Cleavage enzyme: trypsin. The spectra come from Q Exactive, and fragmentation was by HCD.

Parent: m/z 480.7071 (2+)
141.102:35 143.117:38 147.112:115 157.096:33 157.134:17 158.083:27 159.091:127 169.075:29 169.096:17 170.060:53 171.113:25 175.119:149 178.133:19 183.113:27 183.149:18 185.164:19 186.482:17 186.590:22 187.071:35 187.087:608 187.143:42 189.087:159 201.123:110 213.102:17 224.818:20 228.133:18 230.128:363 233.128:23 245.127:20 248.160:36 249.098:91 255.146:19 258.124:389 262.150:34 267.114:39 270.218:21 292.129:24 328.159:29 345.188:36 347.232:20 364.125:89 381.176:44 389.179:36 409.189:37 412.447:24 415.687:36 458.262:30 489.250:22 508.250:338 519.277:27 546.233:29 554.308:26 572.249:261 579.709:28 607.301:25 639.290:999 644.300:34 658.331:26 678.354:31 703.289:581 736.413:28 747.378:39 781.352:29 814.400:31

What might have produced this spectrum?
AWMYM(+15.99)SR
Confidence: 95%

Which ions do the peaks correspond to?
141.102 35 unassigned
143.117 38 unassigned
147.112 115 unassigned
157.096 33 unassigned
157.134 17 unassigned
158.083 27 unassigned
159.091 127 imm. W
169.075 29 unassigned
169.096 17 unassigned
170.060 53 unassigned
171.113 25 unassigned
175.119 149 y1
178.133 19 unassigned
183.113 27 unassigned
183.149 18 unassigned
185.164 19 unassigned
186.482 17 unassigned
186.590 22 unassigned
187.071 35 unassigned
187.087 608 unassigned
187.143 42 unassigned
189.087 159 unassigned
201.123 110 unassigned
213.102 17 unassigned
224.818 20 unassigned
228.133 18 unassigned
230.128 363 a2
233.128 23 unassigned
245.127 20 y2-NH3
248.160 36 unassigned
249.098 91 unassigned
255.146 19 unassigned
258.124 389 b2
262.150 34 y2
267.114 39 unassigned
270.218 21 unassigned
292.129 24 unassigned
328.159 29 unassigned
345.188 36 y3-CH4SO
347.232 20 unassigned
364.125 89 unassigned
381.176 44 unassigned
389.179 36 unassigned
409.189 37 y3
412.447 24 unassigned
415.687 36 unassigned
458.262 30 unassigned
489.250 22 unassigned
508.250 338 y4-CH4SO
519.277 27 unassigned
546.233 29 unassigned
554.308 26 unassigned
572.249 261 y4
579.709 28 unassigned
607.301 25 unassigned
639.290 999 y5-CH4SO
644.300 34 unassigned
658.331 26 unassigned
678.354 31 unassigned
703.289 581 y5
736.413 28 unassigned
747.378 39 unassigned
781.352 29 unassigned
814.400 31 unassigned

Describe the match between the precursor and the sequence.
The error is +0.3 ppm, given a calculated m/z of 480.7069.

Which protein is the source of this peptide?
Methyl-coenzyme M reductase subunit gamma (MMALV_03990, M9SFZ4, Methanomethylophilus alvi), residues 106 to 112.

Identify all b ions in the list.
b2.

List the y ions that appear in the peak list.
y1, y2, y3, y4 and y5.